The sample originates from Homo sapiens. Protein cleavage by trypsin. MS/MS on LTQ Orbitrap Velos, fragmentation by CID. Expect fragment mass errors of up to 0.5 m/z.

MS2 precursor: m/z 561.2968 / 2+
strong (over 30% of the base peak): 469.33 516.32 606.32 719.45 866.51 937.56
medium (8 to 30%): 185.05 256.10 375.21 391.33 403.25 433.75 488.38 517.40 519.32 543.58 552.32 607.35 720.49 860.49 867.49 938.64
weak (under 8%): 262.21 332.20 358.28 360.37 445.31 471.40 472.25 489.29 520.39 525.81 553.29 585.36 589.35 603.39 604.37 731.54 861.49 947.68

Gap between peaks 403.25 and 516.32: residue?
The match is leucine or isoleucine (L/I): gap 113.07, residue mass 113.08.

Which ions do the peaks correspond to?
185.05: b2
256.10: b3
262.21: y2
360.37: y6^2
375.21: a4
391.33: y3
403.25: b4
433.75: y7^2
469.33: y8^2
488.38: a5
516.32: b5
517.40: b5 13C
519.32: y4
520.39: y4 13C
525.81: y9^2
552.32: parent-H2O^2
585.36: b6-H2O
589.35: y5-NH3
603.39: b6
606.32: y5
607.35: y5 13C
719.45: y6
720.49: y6 13C
731.54: b7
860.49: b8
861.49: b8 13C
866.51: y7
867.49: y7 13C
937.56: y8
938.64: y8 13C
947.68: b9

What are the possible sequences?
ALAFLSQESR
Certainty: secure, 99%

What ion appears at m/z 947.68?
The peak at m/z 947.68 comes from b9, that is, the first 9 residues (ALAFLSQES), charge 1+.

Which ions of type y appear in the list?
y2, y3, y4, y5, y6, y7, y8 and y9.

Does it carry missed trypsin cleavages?
The peptide contains none.

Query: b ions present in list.
b2, b3, b4, b5, b6, b7, b8 and b9.